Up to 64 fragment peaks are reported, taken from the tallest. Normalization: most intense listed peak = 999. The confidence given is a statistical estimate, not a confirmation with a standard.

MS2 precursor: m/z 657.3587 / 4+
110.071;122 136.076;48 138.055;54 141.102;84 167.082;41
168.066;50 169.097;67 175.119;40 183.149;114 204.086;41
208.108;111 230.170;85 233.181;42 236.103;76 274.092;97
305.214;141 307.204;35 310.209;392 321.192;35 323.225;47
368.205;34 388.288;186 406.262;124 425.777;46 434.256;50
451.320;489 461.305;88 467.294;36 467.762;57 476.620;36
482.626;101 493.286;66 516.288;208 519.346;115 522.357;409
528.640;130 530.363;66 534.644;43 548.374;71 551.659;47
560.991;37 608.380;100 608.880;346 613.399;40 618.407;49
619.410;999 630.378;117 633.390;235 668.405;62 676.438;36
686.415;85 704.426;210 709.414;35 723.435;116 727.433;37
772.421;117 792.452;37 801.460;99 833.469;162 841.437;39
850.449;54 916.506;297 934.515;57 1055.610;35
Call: (tmtpro)-TLNAETPK(tmtpro)S(ph)S(ph)PLPAK(tmtpro)
Probability: 55%
Could also be: (tmtpro)-TLNAET(ph)PK(tmtpro)SS(ph)PLPAK(tmtpro) (35%); (tmtpro)-TLNAET(ph)PK(tmtpro)S(ph)SPLPAK(tmtpro) (5%)
The peaks do not settle the modification site.
Protein: 7SK snRNA methylphosphate capping enzyme (MEPCE, Q7L2J0) | Protein positions: 208-222 | Measured neutral mass: 2625.406 Da
Fragment matches, taking the likeliest candidate: 141.10 (internal PA-28), 169.10 (internal PA), 305.21 (tag ion), 310.21 (y3(2+)), 406.26 (b1), 451.32 (y1), 519.35 (b2), 522.36 (y2), 530.36 (internal PK(tmtpro)), 619.41 (y3), 633.39 (b3), 686.42 (b4-18), 704.43 (b4), 723.44 (b8-18(2+)), 833.47 (b5), 850.45 (b10-98(2+)), 916.51 (b6-18), 934.52 (b6)

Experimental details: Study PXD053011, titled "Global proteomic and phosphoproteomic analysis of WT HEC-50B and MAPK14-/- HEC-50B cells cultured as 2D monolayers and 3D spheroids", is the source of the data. Organism: Homo sapiens. The sample: strain: HEC-50B; material: cells; time: 12 days culture; extract: phosphopeptides (Fe-NTA enrichment); mixed conditions: wild type and MAPK14 knockout, 2D monolayer and 3D spheroid; fraction: 2. The proteins underwent trypsin digestion. Setup: Orbitrap Exploris 480, HCD.